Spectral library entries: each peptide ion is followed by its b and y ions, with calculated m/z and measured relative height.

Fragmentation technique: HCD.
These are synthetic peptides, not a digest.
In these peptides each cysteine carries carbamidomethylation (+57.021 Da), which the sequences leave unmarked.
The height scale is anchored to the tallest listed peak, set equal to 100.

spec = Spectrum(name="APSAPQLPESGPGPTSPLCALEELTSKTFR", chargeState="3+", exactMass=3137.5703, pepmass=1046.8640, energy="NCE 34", ions=[(169.097, 18, "b2"), (175.119, 22, "y1"), (256.129, 46, "b3"), (322.187, 14, "y2"), (327.166, 48, "b4"), (370.208, 7, "y6++"), (423.235, 35, "y3"), (426.751, 4, "y7++"), (491.272, 5, "y8++"), (551.330, 19, "y4"), (552.278, 28, "b6"), (555.793, 7, "y9++"), (612.335, 9, "y10++"), (638.362, 51, "y5"), (647.854, 5, "y11++"), (665.362, 100, "b7"), (727.869, 15, "y12++"), (739.410, 58, "y6"), (762.414, 3, "b8"), (784.411, 4, "y13++"), (832.937, 30, "y14++"), (852.494, 45, "y7"), (876.453, 10, "y15++"), (891.457, 10, "b9"), (975.504, 14, "y17++"), (978.489, 8, "b10"), (981.536, 53, "y8"), (1004.014, 5, "y18++"), (1035.510, 21, "b11"), (1052.541, 37, "y19++"), (1081.052, 19, "y20++"), (1110.579, 75, "y9"), (1124.568, 14, "y21++"), (1132.563, 3, "b12"), (1189.089, 2, "y22++"), (1189.585, 23, "b13"), (1223.663, 47, "y10"), (1237.615, 78, "y23++"), (1294.157, 10, "y24++"), (1294.700, 55, "y11"), (1358.679, 3, "b27++"), (1387.685, 5, "b15"), (1406.713, 11, "y26++"), (1454.731, 38, "y12"), (1474.717, 9, "b16"), (1567.815, 11, "y13"), (1664.868, 55, "y14"), (1751.900, 13, "y15"), (1852.947, 2, "y16"), (1950.000, 3, "y17")])

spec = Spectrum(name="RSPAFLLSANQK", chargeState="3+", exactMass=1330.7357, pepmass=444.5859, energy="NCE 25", ions=[(147.113, 1, "y1"), (274.145, 3, "y5++"), (275.171, 3, "y2"), (280.153, 3, "b5++"), (330.687, 8, "y6++"), (336.695, 9, "b6++"), (389.214, 8, "y3"), (393.237, 2, "b7++"), (412.230, 29, "b4"), (436.753, 2, "b8++"), (460.251, 20, "y4"), (547.283, 92, "y5"), (559.299, 100, "b5"), (660.367, 52, "y6"), (672.383, 69, "b6"), (773.452, 6, "y7"), (785.467, 4, "b7")])

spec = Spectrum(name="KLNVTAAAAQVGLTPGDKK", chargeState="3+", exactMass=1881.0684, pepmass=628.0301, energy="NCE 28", ions=[(147.113, 3, "y1"), (242.186, 2, "b2"), (272.658, 3, "y5++"), (275.208, 12, "y2"), (323.182, 3, "y6++"), (349.713, 7, "b7++"), (379.724, 1, "y7++"), (385.232, 20, "b8++"), (408.235, 8, "y8++"), (420.751, 28, "b9++"), (447.256, 2, "y4"), (455.298, 4, "b4"), (457.769, 11, "y9++"), (484.780, 12, "b10++"), (521.798, 5, "y10++"), (534.314, 6, "b11++"), (544.309, 45, "y5"), (556.345, 2, "b5"), (557.317, 4, "y11++"), (562.825, 8, "b12++"), (592.835, 1, "y12++"), (627.382, 22, "b6"), (628.354, 100, "y13++"), (645.357, 24, "y6"), (669.891, 5, "b14++"), (698.420, 19, "b7"), (714.396, 5, "y15++"), (758.441, 11, "y7"), (763.930, 2, "y16++"), (769.457, 42, "b8"), (815.462, 79, "y8"), (820.952, 7, "y17++"), (840.494, 24, "b9"), (877.494, 7, "y18++"), (914.531, 31, "y9"), (968.552, 37, "b10"), (1042.589, 4, "y10"), (1067.621, 4, "b11"), (1113.626, 2, "y11"), (1124.642, 6, "b12"), (1184.663, 1, "y12")])

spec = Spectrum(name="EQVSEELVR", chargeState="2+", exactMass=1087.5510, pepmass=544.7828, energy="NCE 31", ions=[(175.119, 10, "y1"), (258.108, 17, "b2"), (274.187, 7, "y2"), (387.271, 10, "y3"), (516.314, 23, "y4"), (645.357, 21, "y5"), (732.389, 100, "y6"), (831.457, 60, "y7")])

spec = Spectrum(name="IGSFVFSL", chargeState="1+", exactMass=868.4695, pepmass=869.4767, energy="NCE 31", ions=[(171.113, 26, "b2"), (219.134, 29, "y2"), (258.145, 86, "b3"), (366.202, 37, "y3"), (405.213, 100, "b4"), (465.271, 11, "y4"), (504.282, 69, "b5"), (651.350, 14, "b6"), (738.382, 9, "b7")])

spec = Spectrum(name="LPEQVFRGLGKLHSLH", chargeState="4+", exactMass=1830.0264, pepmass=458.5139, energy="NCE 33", ions=[(156.077, 100, "y1"), (211.144, 5, "b2"), (247.130, 18, "y4++"), (269.161, 14, "y2"), (303.672, 10, "y5++"), (356.193, 20, "y3"), (367.719, 2, "y6++"), (396.230, 3, "y7++"), (409.240, 2, "b11+++"), (422.247, 3, "y11+++"), (455.270, 9, "y12+++"), (464.256, 2, "b8++"), (481.283, 2, "y9++"), (492.621, 13, "b13+++"), (493.252, 23, "y4"), (497.956, 14, "y13+++"), (521.632, 6, "b14+++"), (540.970, 19, "y14+++"), (559.333, 3, "y10++"), (567.314, 4, "b5"), (573.321, 43, "y15+++"), (606.336, 10, "y5"), (613.356, 4, "b11++"), (632.867, 17, "y11++"), (669.898, 1, "b12++"), (682.401, 26, "y12++"), (734.431, 4, "y6"), (738.428, 7, "b13++"), (746.431, 31, "y13++"), (781.944, 5, "b14++"), (791.452, 5, "y7"), (810.952, 27, "y14++"), (870.483, 1, "b7"), (927.505, 2, "b8"), (961.558, 2, "y9")])

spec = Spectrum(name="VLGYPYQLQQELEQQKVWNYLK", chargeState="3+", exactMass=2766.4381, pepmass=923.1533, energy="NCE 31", ions=[(147.113, 26, "y1"), (213.160, 78, "b2"), (260.197, 13, "y2"), (270.181, 100, "b3"), (423.260, 13, "y3"), (433.245, 4, "b4"), (537.303, 22, "y4"), (723.382, 35, "y5"), (789.420, 4, "y12++"), (822.451, 22, "y6"), (853.449, 9, "y13++"), (917.478, 4, "y14++"), (950.546, 13, "y7"), (974.020, 30, "y15++"), (1038.050, 13, "y16++"), (1062.562, 9, "b9"), (1078.604, 9, "y8"), (1119.581, 17, "y17++"), (1168.108, 96, "y18++"), (1249.639, 9, "y19++"), (1278.150, 13, "y20++"), (1319.663, 4, "b11"), (1335.706, 9, "y10"), (1448.790, 4, "y11"), (1577.832, 9, "y12"), (1705.891, 9, "y13")])

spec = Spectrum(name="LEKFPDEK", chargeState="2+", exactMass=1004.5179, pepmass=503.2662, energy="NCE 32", ions=[(147.113, 18, "y1"), (243.134, 29, "b2"), (276.155, 63, "y2"), (371.229, 11, "b3"), (382.203, 23, "y6++"), (391.182, 9, "y3"), (446.724, 8, "y7++"), (488.235, 100, "y4"), (518.297, 35, "b4"), (635.304, 52, "y5"), (730.377, 9, "b6"), (763.398, 47, "y6"), (859.420, 1, "b7"), (892.441, 17, "y7")])

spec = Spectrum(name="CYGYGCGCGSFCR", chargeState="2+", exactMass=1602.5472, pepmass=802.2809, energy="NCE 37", ions=[(175.119, 25, "y1"), (324.101, 42, "b2"), (335.150, 11, "y2"), (381.123, 100, "b3"), (482.218, 9, "y3"), (569.250, 11, "y4"), (626.271, 38, "y5"), (786.302, 13, "y6"), (843.324, 52, "y7"), (1003.354, 25, "y8"), (1060.376, 99, "y9"), (1223.439, 28, "y10"), (1280.461, 80, "y11")])

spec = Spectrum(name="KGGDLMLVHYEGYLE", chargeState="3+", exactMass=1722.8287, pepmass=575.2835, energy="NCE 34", ions=[(148.060, 100, "y1"), (186.124, 2, "b2"), (261.145, 18, "y2"), (358.172, 5, "b4"), (471.256, 2, "b5"), (476.258, 23, "b9++"), (557.789, 9, "b10++"), (602.297, 3, "b6"), (622.311, 15, "b11++"), (650.821, 56, "b12++"), (715.381, 5, "b7"), (732.353, 17, "b13++"), (788.895, 2, "b14++"), (814.449, 12, "b8"), (951.508, 5, "b9")])

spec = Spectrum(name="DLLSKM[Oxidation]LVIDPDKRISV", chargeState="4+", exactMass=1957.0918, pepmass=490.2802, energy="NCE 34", ions=[(118.086, 9, "y1"), (205.118, 2, "y2"), (229.118, 29, "b2"), (279.168, 2, "b5++"), (301.703, 7, "y5++"), (342.202, 2, "b3"), (359.216, 3, "y6++"), (407.743, 100, "y7++"), (458.762, 2, "b8++"), (465.256, 10, "y8++"), (474.303, 2, "y4"), (510.629, 9, "y13+++"), (521.798, 15, "y9++"), (539.640, 25, "y14+++"), (557.329, 2, "b5"), (571.332, 14, "y10++"), (577.334, 38, "y15+++"), (602.398, 13, "y5"), (627.874, 9, "y11++"), (701.392, 14, "y12++"), (704.365, 4, "b6"), (717.425, 7, "y6"), (765.440, 3, "y13++"), (808.956, 7, "y14++"), (814.478, 16, "y7"), (817.449, 2, "b7"), (916.517, 4, "b8"), (929.505, 5, "y8"), (1042.589, 3, "y9")])